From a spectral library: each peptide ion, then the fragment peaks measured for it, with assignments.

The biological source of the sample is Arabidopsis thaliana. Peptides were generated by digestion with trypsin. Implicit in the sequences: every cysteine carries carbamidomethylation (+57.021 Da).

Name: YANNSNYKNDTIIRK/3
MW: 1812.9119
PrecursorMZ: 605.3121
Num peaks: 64
129.102 23 y1-H2O
136.076 100 imm(Y)
147.076 7
147.113 7 y1
158.093 3
160.042 4
173.128 3
175.119 15
176.020 4
178.053 10
204.081 3
207.112 33 a2
210.025 17
216.099 4
229.094 5 internal NN
231.115 3
232.140 5
235.108 11 b2
244.141 4
249.122 8
249.984 10
265.960 5
276.163 3
284.171 3
302.016 4
303.216 3 y2
306.161 4
319.109 4
320.025 8
349.149 4 b3
375.999 9
394.008 8
404.263 6
416.298 4 y3
426.989 4
434.736 7
500.775 3
525.293 3
587.328 7
588.316 4
596.315 8
596.800 5
615.346 6
623.353 6
630.432 11 y5
648.829 4
676.375 8 y11++
688.309 5
724.890 4
727.866 9
733.393 6 y12++
745.464 5 y6
781.905 8 y13-NH3++
789.370 4
790.413 18 y13++
817.427 5 y14-NH3++
820.404 3
825.929 14 y14++
859.501 12 y7
868.468 6
977.464 5
978.546 5
987.601 4 y8
1150.662 3 y9
Confidence: almost certain

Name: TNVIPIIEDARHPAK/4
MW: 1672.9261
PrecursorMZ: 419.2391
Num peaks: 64
120.081 19
127.086 11
129.066 9
129.102 38 y1-H2O
130.086 19 y1-NH3
136.075 8
143.118 9
145.097 38
147.112 28 y1
149.023 100
155.081 17
160.043 10
167.034 11
173.092 25
173.128 8
175.119 11
178.053 23
183.149 38
185.164 16
186.124 11
190.982 19
200.631 7
201.123 19 y2-NH3
207.991 7
210.025 42
211.144 18
212.041 11
214.118 8
215.138 7
216.097 51 b2
220.925 8
226.118 6
243.134 7
270.145 8
278.153 12
315.166 47 b3
315.202 28 y3
340.203 21 y6++
383.228 10
402.084 7
412.217 11
416.234 10 y11+++
428.250 21 b4
448.256 16
462.236 20 y8++
514.318 7
518.780 40 y9++
525.302 11 b5
553.261 7
575.320 9 y10++
595.326 30
609.275 8
623.844 18 y11++
666.361 73
679.400 8 y6
682.460 8
722.357 13
767.411 14
777.390 8 y7-NH3
794.425 11 y7
890.450 7
923.466 10 y8
932.494 6
1036.555 9 y9
Confidence: almost certain

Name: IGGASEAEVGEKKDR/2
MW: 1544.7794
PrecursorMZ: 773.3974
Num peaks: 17
127.039 44
145.049 59
175.119 51 y1
228.134 47 b3
290.803 39
355.978 35
418.241 44 y3
422.554 39
527.802 39
717.339 52
732.398 100 y6
757.781 49
831.469 62 y7
960.505 64 y8
1031.546 61 y9
1247.607 49 y11
1569.115 43
Confidence: almost certain